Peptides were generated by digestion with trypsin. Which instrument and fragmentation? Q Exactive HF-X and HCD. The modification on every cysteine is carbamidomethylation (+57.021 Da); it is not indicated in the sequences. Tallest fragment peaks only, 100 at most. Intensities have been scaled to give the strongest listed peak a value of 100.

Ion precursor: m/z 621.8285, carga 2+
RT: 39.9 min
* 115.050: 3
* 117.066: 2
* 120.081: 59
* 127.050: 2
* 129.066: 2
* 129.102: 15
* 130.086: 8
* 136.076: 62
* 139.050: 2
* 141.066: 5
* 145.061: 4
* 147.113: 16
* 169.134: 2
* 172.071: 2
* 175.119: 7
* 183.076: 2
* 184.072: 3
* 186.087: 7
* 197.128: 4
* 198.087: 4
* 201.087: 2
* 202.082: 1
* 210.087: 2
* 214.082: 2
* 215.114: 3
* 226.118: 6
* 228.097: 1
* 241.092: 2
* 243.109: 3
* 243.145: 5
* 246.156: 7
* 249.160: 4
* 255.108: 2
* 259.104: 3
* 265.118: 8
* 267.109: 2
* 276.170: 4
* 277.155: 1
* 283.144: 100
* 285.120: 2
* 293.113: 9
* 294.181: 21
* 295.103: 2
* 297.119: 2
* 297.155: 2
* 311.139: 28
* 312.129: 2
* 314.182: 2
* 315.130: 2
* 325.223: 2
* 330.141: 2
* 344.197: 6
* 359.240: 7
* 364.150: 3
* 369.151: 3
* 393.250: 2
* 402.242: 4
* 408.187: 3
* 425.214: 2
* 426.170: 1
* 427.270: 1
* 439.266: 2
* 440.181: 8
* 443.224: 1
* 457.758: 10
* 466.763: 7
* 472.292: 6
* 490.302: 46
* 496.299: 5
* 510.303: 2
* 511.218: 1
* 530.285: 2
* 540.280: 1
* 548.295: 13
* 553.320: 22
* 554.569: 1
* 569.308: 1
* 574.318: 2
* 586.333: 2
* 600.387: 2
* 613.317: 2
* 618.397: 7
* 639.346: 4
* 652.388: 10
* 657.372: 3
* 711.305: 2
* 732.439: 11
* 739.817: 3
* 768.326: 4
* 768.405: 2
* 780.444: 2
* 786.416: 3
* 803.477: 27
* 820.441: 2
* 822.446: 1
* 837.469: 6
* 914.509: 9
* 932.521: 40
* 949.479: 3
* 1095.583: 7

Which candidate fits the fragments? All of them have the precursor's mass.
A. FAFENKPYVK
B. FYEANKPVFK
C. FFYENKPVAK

B, which is FYEANKPVFK.

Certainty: 0.99
Labelled peaks: 147.113 is y1, 294.181 is y2, 393.250 is y3, 490.302 is y4, 618.397 is y5, 732.439 is y6, 803.477 is y7, 402.242 is y7 2+, 932.521 is y8, 466.763 is y8 2+, 1095.583 is y9, 548.295 is y9 2+, 311.139 is b2, 440.181 is b3, 511.218 is b4, 949.479 is b8, 129.102 is y1-H2O, 130.086 is y1-NH3, 276.170 is y2-H2O, 277.155 is y2-NH3, 472.292 is y4-H2O, 914.509 is y8-H2O, 457.758 is y8-H2O 2+, 283.144 is a2, 613.317 is precursor-NH3 2+, 169.134 is internal PV-CO, 183.076 is internal EA-H2O, 186.087 is internal AN, 197.128 is internal PV, 201.087 is internal EA, 243.145 is internal NK, 265.118 is internal YE-CO, 293.113 is internal YE, 297.119 is internal EAN-H2O, 314.182 is internal ANK, 315.130 is internal EAN, 325.223 is internal KPV, 344.197 is internal PVF, 364.150 is internal YEA, 439.266 is internal NKPV, 443.224 is internal EANK, 120.081 is imm(F), 136.076 is imm(Y)